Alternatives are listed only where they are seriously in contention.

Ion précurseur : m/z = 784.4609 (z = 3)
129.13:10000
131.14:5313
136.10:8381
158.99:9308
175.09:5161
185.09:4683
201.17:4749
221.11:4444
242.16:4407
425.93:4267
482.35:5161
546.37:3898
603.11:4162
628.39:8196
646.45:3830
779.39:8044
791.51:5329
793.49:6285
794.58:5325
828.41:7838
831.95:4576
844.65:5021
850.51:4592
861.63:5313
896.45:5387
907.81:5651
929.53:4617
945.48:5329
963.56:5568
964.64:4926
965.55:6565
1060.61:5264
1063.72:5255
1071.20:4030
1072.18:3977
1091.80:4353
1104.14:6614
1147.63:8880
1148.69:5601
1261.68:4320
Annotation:
y8	844.65
y9 +T	945.48
y10 +D	1060.61
b7	779.39
b8 +A	850.51
b8(2+)	425.93
b9 +L	963.56
b9(2+)	482.35
b10 +Q	1091.80
b10(2+)	546.37
b11(2+) +L	603.11
b12(2+) +S	646.45
b16(2+)	861.63
y1-18	129.13
y11 or y21(2+)	1147.63
Peptide: GRKPNLLALQLSDTTLADIIAK
Estimated confidence: 0.90
Other candidates: none
Modified residues: none; Formula: C104H183N29O32; Calculated mass: 2350.3584 Da; Mass error: +1.1 ppm; Intensity explained: 37%; Bond coverage: 9 of 21; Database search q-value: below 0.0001; Source protein: Protein NYNRIN (Nynrin, Q5DTZ0); Location: 1416-1437; Taxon: Mus musculus; Order not fixed by the main ion series: G1-L7, T15-L16, A17-K22

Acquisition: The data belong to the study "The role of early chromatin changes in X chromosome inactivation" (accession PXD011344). Sample: Mus musculus. The sample: strain: TX1072 female embryonic stem cell line or derived clone; material: embryonic stem cell nuclear extract; extract: anti-FLAG immunoprecipitation, on-bead digest. For digestion, trypsin was used. MS2 spectra: HCD, acquired on Orbitrap Fusion. The fragment scans are low resolution (about ±0.5 m/z).